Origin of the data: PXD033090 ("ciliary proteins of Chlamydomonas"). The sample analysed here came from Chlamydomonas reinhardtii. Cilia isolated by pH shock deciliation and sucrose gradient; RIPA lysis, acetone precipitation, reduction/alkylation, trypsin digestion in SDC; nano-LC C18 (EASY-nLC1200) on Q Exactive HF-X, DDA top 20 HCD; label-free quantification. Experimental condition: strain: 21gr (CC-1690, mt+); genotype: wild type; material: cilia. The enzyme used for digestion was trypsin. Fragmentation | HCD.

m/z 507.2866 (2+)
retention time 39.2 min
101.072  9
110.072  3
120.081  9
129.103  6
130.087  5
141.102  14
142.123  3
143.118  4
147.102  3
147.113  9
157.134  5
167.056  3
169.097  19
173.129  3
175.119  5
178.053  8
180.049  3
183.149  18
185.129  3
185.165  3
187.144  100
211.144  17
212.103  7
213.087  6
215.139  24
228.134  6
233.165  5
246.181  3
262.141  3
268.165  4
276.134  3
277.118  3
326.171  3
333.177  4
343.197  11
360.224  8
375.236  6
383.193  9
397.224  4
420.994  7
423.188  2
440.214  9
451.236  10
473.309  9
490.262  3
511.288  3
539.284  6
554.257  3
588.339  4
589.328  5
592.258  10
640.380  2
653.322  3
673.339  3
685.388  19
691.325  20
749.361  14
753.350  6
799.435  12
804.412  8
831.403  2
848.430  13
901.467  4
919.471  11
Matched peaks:
- y1, 147.11
- y2, 246.18
- y3, 360.22
- y4, 473.31
- y5, 588.34
- y6, 685.39
- y6(2+), 343.20
- y7, 799.44
- b2, 215.14
- y1-H2O, 129.10
- y1-NH3, 130.09
- a2, 187.14
- PDI internal, 326.17
- LNPD internal, 440.21
- PDINV internal, 539.28
Candidates:
1) TLNPDINVK (firm, 99%)
Mods: none; Precursor error: +3.3 ppm; Share of listed intensity explained: 41%; Taxon: Chlamydomonas reinhardtii; Neutral mass: 1012.559 Da